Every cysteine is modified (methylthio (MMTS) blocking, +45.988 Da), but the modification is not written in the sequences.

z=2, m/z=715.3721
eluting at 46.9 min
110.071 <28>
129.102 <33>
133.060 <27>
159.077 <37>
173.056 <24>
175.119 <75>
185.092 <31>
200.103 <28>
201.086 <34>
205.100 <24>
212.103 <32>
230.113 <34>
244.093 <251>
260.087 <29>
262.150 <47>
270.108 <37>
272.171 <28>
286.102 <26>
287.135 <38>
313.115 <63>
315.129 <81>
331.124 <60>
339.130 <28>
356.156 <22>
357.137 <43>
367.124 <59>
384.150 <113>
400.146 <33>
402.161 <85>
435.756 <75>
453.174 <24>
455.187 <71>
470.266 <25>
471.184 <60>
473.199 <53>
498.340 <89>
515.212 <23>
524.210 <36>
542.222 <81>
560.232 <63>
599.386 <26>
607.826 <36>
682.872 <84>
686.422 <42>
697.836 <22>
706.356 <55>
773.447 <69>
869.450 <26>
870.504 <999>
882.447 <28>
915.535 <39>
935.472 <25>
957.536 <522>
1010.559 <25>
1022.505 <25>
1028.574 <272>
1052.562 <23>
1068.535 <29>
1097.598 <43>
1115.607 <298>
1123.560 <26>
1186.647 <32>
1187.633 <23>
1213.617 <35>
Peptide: GDAASASPSSTPLIR
Confidence: 99%
Calculated monoisotopic mass: 1428.7209 Da
Mass error: +6.1 ppm
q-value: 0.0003
Precursor neutral mass: 1428.730 Da
Residues whose order the peaks leave open: G1-D2, P12-I14
Fragment matches:
- AS internal, 159.077
- b2, 173.056
- y1, 175.119
- SP internal, 185.092
- AAS-H2O internal, 212.103
- AAS internal, 230.113
- b3, 244.093
- a4, 287.135
- b4, 315.129
- b5-H2O, 384.150
- b5, 402.161
- y8++, 435.756
- b6-H2O, 455.187
- y9-H2O++, 470.266
- b6, 473.199
- y4, 498.340
- b7-H2O, 542.222
- b7, 560.232
- y5, 599.386
- y6, 686.422
- p-H2O++, 706.356
- y7, 773.447
- y8, 870.504
- y9, 957.536
- y10-H2O, 1010.559
- y10, 1028.574
- y11-H2O, 1097.598
- y11, 1115.607
- y12, 1186.647

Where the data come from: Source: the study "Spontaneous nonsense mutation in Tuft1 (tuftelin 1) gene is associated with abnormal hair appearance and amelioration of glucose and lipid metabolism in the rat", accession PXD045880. The biological source of the sample is Rattus norvegicus. Experimental condition: strain: BXH6 recombinant inbred; material: liver; genotype: wild type. Protein digestion was performed with trypsin. For these measurements the instrument was Orbitrap Exploris 480 and fragmentation was done by HCD.